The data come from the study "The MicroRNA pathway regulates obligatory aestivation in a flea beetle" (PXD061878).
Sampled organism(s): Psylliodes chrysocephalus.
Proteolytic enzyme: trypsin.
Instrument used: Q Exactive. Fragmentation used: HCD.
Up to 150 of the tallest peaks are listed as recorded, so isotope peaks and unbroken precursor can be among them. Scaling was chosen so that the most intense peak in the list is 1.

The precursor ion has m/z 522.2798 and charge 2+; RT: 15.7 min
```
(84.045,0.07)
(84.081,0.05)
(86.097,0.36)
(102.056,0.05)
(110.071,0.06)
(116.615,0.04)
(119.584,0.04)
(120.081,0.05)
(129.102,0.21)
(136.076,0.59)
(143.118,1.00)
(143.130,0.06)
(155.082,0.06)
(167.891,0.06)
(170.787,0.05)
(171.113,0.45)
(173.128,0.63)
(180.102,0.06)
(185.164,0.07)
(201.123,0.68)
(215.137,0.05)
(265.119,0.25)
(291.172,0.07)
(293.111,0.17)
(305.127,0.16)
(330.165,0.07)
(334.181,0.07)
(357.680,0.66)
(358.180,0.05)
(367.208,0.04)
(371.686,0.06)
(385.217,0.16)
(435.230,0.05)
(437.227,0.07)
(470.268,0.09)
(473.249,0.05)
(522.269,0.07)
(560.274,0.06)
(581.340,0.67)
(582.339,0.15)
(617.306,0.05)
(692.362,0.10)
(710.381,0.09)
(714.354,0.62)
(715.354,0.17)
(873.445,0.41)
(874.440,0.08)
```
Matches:
1. AVYEPVHTK: confident, 99%
PTMs: none
Elemental formula: C48H74N12O14
Intensity explained: 52%
Backbone bonds with an ion: 5 of 8
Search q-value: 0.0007
From protein: Basement membrane-specific heparan sulfate proteoglycan core protein (PSYICH_LOCUS13547, A0A9P0D2X8)
Residues: 364-372
Taxon: Psylliodes chrysocephalus
Fragment ions: 84.05 is imm E-H2O; 84.08 is imm K-NH3; 102.06 is imm E; 110.07 is imm H; 129.10 is y1-H2O; 136.08 is imm Y; 143.12 is a2; 171.11 is b2; 265.12 is int(YE-CO); 291.17 is y5²⁺; 293.11 is int(YE); 334.18 is b3; 367.21 is y3-H2O; 385.22 is y3; 437.23 is y7²⁺; 560.27 is b5; 581.34 is y5; 582.34 is y5 13C; 710.38 is y6; 873.45 is y7; 874.44 is y7 13C